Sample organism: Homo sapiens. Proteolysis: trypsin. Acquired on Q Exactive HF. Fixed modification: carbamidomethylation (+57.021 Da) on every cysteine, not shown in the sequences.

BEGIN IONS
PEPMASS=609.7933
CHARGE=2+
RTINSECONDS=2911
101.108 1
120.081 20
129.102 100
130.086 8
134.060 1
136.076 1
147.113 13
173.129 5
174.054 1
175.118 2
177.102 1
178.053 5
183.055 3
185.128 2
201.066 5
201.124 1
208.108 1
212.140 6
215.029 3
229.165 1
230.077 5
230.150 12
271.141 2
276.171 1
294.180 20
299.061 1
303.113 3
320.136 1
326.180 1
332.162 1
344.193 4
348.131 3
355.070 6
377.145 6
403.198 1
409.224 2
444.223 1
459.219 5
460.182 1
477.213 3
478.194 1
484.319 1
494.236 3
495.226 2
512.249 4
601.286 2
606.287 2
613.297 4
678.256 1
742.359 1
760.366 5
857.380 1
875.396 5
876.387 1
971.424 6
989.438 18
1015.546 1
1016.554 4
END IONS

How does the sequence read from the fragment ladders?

The precursor has m/z 609.7933 and charge 2+, which gives a neutral mass of 1217.572 Da.

From the C-terminus, the y series, with water plus one proton (19.018) as its origin:
y1 147.113: +128.095 = K
y2 294.180: +147.067 = F
y(n) 512.249: +218.069 = perhaps A + M(+15.99), or M + S (order unknown)
y(n) 613.297: +101.048 = T
y(n) 760.366: +147.069 = F
y(n) 875.396: +115.030 = D
y(n) 989.438: +114.042 = N
Difference between MH+ and the last y ion: 229.14 = perhaps K + T (order unknown)

The b-ion series, read from the N-terminus, with a start of 1.007 (one proton):
b2 230.150: +229.143 = perhaps K + T (order unknown)
b3 344.193: +114.043 = N
b4 459.219: +115.026 = D
b5 606.287: +147.068 = F

So far the sequence reads <229.143>NDFT<218.069>FK, with masses in place of the unread parts.

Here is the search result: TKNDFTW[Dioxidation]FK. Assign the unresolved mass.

229.143: TK, 229.143 by calculation
218.069: W[Dioxidation], 218.069 by calculation
The whole peptide comes to 1217.572 Da, against 1217.572 measured.

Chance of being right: 0.90
Fragment matches: {"y1": 147.113, "y2": 294.180, "y3": 512.249, "y4": 613.297, "y5": 760.366, "y6": 875.396, "y7": 989.438, "y7++": 495.226, "b2": 230.150, "b3": 344.193, "b4": 459.219, "b5": 606.287, "y1-H2O": 129.102, "y1-NH3": 130.086, "y2-H2O": 276.171, "y3-H2O": 494.236, "y5-H2O": 742.359, "y6-H2O": 857.380, "y7-H2O": 971.424, "b2-H2O": 212.140, "b3-H2O": 326.180, "parent-NH3++": 601.286, "int. ND": 230.077, "int. NDF": 377.145, "int. NDFT": 478.194, "imm(K)": 101.108, "imm(F)": 120.081}